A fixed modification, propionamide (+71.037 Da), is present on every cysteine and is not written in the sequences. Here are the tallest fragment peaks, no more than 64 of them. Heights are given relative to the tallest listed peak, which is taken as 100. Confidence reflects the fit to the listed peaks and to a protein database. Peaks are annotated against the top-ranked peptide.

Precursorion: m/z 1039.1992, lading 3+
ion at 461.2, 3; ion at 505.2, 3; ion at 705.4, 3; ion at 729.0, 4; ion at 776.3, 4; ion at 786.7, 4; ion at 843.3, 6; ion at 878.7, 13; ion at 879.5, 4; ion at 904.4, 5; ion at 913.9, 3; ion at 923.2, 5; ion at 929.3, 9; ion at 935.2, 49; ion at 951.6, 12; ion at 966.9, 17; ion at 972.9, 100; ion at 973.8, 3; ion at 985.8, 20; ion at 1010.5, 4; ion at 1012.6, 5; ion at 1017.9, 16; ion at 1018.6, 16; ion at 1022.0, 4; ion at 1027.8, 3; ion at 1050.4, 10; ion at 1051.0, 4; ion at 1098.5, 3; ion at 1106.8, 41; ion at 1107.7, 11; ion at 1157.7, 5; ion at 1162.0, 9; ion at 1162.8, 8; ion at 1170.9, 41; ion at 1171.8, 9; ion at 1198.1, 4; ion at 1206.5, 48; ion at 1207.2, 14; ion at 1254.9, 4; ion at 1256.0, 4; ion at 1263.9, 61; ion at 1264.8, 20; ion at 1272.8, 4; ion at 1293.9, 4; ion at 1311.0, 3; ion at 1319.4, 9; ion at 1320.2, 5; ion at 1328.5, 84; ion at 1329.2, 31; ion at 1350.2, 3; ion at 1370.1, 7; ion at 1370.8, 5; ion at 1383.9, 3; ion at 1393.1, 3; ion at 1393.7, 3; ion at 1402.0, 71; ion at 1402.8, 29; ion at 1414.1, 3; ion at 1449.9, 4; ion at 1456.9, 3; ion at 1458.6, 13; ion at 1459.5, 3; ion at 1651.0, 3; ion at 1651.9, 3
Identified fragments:
1157.7,y10
1272.8,y11
1456.9,y13
729.0,y13++
786.7,y14++
878.7,y16++
935.2,y17++
985.8,y18++
1050.4,y19++
1106.8,y20++
1170.9,y21++
1206.5,y22++
1263.9,y23++
1328.5,y24++
1402.0,y25++
1458.6,y26++
972.9,y26+++
461.2,b4
705.4,b6
776.3,b7
904.4,b8
1319.4,y24-H2O++
1162.0,y21-H2O++ or y21-NH3++
Proposed sequence: SLIM[+15.9949]EDAQIETLALDIADALRQDQLDAK, 99%
Mods: oxidation on M4
Elemental formula: C132H223N35O49S
Share of listed intensity explained: 67%
Bond coverage: 15 of 27
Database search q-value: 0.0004
Neutral mass: 3114.576 Da

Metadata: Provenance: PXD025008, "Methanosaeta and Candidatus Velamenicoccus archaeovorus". Sample conditions: run type: fraction series; organism: Methanosaeta and Candidatus Velamenicoccus archaeovorus (enrichment culture); material: cells; medium: methanogenic medium with limonene as carbon source; fraction: gel slice 10. Digestion: trypsin. The peptide ions were fragmented by CID; the mass spectrometer was LTQ Orbitrap Velos. Fragments were measured at unit resolution, so match them within 0.5 m/z.